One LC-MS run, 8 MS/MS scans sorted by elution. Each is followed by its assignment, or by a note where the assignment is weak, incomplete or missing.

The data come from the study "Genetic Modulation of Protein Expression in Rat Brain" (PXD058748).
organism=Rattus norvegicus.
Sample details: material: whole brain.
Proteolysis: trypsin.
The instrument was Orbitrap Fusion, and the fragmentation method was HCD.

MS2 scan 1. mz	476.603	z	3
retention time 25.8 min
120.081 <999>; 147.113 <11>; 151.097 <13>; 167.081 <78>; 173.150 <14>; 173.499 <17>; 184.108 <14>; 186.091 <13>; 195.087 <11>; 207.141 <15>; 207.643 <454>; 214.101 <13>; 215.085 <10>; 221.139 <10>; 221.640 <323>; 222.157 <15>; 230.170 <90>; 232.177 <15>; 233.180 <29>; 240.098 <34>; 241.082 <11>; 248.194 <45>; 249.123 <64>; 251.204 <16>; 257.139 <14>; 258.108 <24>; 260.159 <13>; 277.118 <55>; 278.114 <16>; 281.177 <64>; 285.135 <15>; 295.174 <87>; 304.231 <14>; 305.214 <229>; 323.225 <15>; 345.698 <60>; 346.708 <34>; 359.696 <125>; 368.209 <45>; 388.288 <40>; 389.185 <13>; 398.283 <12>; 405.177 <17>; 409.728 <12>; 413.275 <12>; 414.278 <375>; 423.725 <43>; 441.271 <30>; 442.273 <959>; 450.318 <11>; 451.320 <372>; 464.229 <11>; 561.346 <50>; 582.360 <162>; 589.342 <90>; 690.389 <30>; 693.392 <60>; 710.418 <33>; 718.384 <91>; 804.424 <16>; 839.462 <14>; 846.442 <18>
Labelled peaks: -
Best hit: no peptide assigned

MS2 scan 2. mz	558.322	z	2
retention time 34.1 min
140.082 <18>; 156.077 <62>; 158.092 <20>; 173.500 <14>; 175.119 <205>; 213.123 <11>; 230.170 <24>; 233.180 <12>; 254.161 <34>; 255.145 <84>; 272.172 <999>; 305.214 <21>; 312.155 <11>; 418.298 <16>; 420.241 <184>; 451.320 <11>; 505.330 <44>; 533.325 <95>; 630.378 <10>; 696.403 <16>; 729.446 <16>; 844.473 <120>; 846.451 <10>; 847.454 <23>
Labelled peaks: y1-NH3 (158.09) | y1 (175.12) | y2-H2O (254.16) | y2-NH3 (255.15) | y2 (272.17) | cleaved tag (305.21) | internal-PVD (312.16) | b1 (420.24) | a2 (505.33) | b2 (533.33) | b3 (630.38) | y6 (696.40) | b4 (729.45) | b5 (844.47)
Best hit: [TMTpro]-DLPVDPR
Est. probability: 98%
Other possibilities: none
Residues whose order the peaks leave open: none

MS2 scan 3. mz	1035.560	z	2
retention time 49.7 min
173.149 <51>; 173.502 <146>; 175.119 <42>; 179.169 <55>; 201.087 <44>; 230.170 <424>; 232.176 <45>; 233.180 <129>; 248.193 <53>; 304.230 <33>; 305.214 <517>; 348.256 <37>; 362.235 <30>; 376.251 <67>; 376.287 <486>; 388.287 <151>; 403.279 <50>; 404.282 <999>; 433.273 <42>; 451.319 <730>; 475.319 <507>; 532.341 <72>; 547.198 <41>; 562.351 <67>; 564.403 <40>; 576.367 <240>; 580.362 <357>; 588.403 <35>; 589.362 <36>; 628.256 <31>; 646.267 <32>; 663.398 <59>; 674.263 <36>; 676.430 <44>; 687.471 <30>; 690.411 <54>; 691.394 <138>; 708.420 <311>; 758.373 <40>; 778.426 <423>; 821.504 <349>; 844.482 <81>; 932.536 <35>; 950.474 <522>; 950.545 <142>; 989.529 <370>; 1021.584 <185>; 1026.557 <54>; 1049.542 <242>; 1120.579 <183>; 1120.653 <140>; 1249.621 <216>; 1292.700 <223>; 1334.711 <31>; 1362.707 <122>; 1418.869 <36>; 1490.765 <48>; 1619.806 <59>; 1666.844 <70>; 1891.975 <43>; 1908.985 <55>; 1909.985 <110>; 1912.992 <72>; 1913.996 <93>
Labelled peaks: internal-AE (201.09) | cleaved tag (305.21) | a1 (376.29) | b1 (404.28) | y1 (451.32) | b2 (475.32) | y2-H2O (562.35) | b3 (576.37) | y2 (580.36) | b4 (663.40) | y3-H2O (690.41) | y3-NH3 (691.39) | y3 (708.42) | b5 (778.43) | y4 (821.50) | y5-H2O (932.54) | b7 (950.47) | y5 (950.55) | y6 (1021.58) | parent-H2O++ (1026.56) | b8 (1049.54) | b9 (1120.58) | y7 (1120.65) | b10 (1249.62) | y9 (1292.70) | a11 (1334.71) | b11 (1362.71) | b12 (1490.77) | b13 (1619.81) | y13 (1666.84)
Best hit: [TMTpro]-VATSDGDVAELQEK[TMTpro]
Est. probability: 99%
Other possibilities: none
Residues whose order the peaks leave open: G6-D7

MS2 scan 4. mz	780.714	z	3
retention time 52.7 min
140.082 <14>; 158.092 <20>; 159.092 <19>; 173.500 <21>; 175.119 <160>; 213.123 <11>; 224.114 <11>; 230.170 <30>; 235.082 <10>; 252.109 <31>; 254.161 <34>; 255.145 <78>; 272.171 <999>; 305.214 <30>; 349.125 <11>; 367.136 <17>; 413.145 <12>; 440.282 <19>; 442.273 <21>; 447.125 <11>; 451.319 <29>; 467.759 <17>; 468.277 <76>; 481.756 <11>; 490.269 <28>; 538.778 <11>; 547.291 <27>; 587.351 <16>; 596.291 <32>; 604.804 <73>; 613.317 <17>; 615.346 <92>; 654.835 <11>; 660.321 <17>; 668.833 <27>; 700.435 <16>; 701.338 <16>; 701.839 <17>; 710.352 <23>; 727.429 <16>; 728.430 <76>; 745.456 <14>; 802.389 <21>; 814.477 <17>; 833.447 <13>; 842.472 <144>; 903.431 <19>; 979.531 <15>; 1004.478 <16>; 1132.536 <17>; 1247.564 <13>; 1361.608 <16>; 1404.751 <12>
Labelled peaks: y1-NH3 (158.09) | imm W (159.09) | y1 (175.12) | internal-NH-CO (224.11) | internal-NH (252.11) | y2-H2O (254.16) | y2-NH3 (255.15) | y2 (272.17) | cleaved tag (305.21) | internal-HND (367.14) | a1 (440.28) | b1 (468.28) | b5-NH3++ (481.76) | b5++ (490.27) | b6-NH3++ (538.78) | b6++ (547.29) | a2 (587.35) | b7-NH3++ (596.29) | b7++ (604.80) | b2 (615.35) | b8-NH3++ (660.32) | b8++ (668.83) | a3 (700.44) | y5 (701.34) | b9-H2O++ (710.35) | b3 (728.43) | y6 (802.39) | a4 (814.48) | b4 (842.47) | y7 (903.43) | b5 (979.53) | y8 (1004.48) | y9 (1132.54) | y10 (1247.56) | y11 (1361.61)
Best hit: [TMTpro]-YFLNHNDQTTTWQDPR
Est. probability: 99%
Other possibilities: none
Residues whose order the peaks leave open: W12-D14

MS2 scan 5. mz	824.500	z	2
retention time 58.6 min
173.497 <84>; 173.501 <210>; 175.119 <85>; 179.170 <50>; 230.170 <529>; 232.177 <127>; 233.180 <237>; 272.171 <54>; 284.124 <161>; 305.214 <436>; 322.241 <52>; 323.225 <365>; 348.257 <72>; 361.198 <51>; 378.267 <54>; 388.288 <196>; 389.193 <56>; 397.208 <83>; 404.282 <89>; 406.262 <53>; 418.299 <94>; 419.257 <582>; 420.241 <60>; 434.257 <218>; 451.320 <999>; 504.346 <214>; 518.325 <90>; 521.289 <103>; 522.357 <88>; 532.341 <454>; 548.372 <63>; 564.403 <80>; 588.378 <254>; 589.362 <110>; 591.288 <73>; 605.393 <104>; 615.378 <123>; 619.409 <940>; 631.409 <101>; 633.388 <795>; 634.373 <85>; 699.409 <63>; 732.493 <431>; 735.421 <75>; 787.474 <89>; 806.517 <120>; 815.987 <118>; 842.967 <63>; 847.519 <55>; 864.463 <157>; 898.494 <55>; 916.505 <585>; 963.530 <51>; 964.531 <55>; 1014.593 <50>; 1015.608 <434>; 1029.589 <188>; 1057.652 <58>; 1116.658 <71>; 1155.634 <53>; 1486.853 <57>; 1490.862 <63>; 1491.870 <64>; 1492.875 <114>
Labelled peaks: internal-PAD (284.12) | cleaved tag (305.21) | internal-PADL (397.21) | b1 (419.26) | y1 (451.32) | a2 (504.35) | y2 (522.36) | b2 (532.34) | a3 (605.39) | y9++ (615.38) | y3 (619.41) | b3 (633.39) | y4 (732.49) | parent-NH3++ (815.99) | y5 (847.52) | b6-H2O (898.49) | b6 (916.51) | y7 (1015.61) | b7 (1029.59) | y8 (1116.66)
Best hit: [TMTpro]-NLTPADLPAK[TMTpro]
Est. probability: 99%
Other possibilities: none
Residues whose order the peaks leave open: P4-A5

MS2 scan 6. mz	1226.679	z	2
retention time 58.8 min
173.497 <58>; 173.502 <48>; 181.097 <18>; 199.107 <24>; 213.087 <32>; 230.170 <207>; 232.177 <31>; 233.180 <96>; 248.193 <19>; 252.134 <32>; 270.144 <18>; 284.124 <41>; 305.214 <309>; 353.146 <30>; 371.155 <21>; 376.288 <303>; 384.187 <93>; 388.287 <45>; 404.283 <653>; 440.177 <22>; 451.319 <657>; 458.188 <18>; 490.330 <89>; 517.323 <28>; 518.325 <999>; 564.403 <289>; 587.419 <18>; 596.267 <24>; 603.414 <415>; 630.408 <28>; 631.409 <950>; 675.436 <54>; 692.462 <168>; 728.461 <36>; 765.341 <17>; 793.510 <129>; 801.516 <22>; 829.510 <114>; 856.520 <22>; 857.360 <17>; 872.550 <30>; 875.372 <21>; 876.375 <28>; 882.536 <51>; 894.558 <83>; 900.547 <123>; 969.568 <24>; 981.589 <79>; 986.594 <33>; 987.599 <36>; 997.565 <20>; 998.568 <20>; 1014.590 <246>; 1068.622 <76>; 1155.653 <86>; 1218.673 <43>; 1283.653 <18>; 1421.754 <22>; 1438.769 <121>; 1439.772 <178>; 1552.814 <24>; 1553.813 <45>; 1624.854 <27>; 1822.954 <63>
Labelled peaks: internal-PT-H2O (181.10) | internal-PT (199.11) | internal-PD (213.09) | internal-PTA-H2O (252.13) | internal-PTA (270.14) | internal-PDA (284.12) | cleaved tag (305.21) | internal-PDAS (371.16) | a1 (376.29) | internal-PTAN (384.19) | b1 (404.28) | y1 (451.32) | internal-PDASS (458.19) | a2 (490.33) | b2 (518.33) | y2 (564.40) | internal-PTANPD (596.27) | a3 (603.41) | b3 (631.41) | y3-NH3 (675.44) | y3 (692.46) | b4 (728.46) | y4 (793.51) | a5 (801.52) | b5 (829.51) | a6 (872.55) | b6-H2O (882.54) | y5 (894.56) | b6 (900.55) | y6 (981.59) | a7 (986.59) | a7 iso1 (987.60) | b7-NH3 (997.57) | b7-NH3 iso1 (998.57) | b7 (1014.59) | y7 (1068.62) | y8 (1155.65) | y11-NH3 (1421.75) | y11 (1438.77) | y11 iso1 (1439.77) | y12 (1552.81)
Best hit: [TMTpro]-VNLPTANPDASSSTTQIK[TMTpro]
Est. probability: 99%
Other possibilities: none
Residues whose order the peaks leave open: P8-A10

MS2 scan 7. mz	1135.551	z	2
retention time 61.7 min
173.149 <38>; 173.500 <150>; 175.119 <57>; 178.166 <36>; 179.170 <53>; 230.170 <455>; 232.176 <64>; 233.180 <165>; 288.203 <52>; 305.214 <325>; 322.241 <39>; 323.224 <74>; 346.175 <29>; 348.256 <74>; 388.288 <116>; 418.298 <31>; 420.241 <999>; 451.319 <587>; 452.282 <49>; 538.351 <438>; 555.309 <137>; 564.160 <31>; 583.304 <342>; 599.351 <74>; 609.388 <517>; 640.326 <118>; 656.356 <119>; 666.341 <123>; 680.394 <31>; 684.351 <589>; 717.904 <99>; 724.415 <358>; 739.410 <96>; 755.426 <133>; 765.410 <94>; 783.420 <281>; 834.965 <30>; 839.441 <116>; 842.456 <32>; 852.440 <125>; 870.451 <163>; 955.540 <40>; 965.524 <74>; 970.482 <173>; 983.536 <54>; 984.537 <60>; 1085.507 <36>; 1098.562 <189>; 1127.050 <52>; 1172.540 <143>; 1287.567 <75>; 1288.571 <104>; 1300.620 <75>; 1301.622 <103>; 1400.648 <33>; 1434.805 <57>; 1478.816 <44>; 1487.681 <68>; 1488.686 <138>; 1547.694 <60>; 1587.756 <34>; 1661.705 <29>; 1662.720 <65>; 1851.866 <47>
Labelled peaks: cleaved tag (305.21) | b1 (420.24) | y1 (451.32) | y2 (538.35) | a2 (555.31) | b2 (583.30) | y3 (609.39) | a3 (656.36) | b3-H2O (666.34) | b3 (684.35) | y4 (724.42) | a4 (755.43) | b4-H2O (765.41) | b4 (783.42) | y5 (839.44) | a5 (842.46) | b5-H2O (852.44) | b5 (870.45) | a6 (955.54) | b6-H2O (965.52) | y6 (970.48) | b6 (983.54) | b6 iso1 (984.54) | y7 (1085.51) | b7 (1098.56) | y8 (1172.54) | y9 (1287.57) | y9 iso1 (1288.57) | b9 (1300.62) | b9 iso1 (1301.62) | y10 (1400.65) | y11 (1487.68) | b12 (1661.71)
Best hit: [TMTpro]-DYTVSLDSDMDDASK[TMTpro]
Est. probability: 99%
Other possibilities: none
Residues whose order the peaks leave open: none

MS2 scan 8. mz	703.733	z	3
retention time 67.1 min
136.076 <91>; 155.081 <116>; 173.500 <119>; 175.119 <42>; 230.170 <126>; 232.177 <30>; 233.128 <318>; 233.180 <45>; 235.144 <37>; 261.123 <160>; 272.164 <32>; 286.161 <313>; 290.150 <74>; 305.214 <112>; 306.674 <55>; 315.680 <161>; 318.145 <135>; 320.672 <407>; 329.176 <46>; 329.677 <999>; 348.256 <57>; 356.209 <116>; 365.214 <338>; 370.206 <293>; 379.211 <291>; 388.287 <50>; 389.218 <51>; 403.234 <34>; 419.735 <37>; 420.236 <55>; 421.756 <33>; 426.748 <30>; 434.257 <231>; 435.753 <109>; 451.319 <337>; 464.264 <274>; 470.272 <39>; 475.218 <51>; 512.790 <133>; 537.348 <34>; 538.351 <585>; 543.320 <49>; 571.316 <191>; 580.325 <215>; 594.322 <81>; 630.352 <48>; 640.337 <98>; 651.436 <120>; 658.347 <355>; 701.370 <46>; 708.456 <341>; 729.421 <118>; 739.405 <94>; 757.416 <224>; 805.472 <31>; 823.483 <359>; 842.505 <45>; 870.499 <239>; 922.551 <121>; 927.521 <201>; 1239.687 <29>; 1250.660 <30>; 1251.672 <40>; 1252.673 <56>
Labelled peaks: imm Y (136.08) | internal-GP (155.08) | internal-PY-CO (233.13) | internal-PY (261.12) | b2++ (286.16) | cleaved tag (305.21) | internal-GPY (318.15) | b3-H2O++ (320.67) | b3++ (329.68) | b4-H2O++ (370.21) | b4++ (379.21) | b5-H2O++ (426.75) | b1 (434.26) | b5++ (435.75) | y1 (451.32) | b6++ (464.26) | internal-PYVD (475.22) | b7++ (512.79) | y2 (538.35) | b2 (571.32) | b8++ (594.32) | a3 (630.35) | b3-H2O (640.34) | y3 (651.44) | b3 (658.35) | b10++ (701.37) | y4 (708.46) | a4 (729.42) | b4-H2O (739.41) | b4 (757.42) | y5-H2O (805.47) | y5 (823.48) | a5 (842.51) | b5 (870.50) | y6 (922.55) | b6 (927.52) | y9 (1239.69)
Best hit: [TMTpro]-EHSVLGPYVDGLSK[TMTpro]
Est. probability: 99%
Other possibilities: none
Residues whose order the peaks leave open: none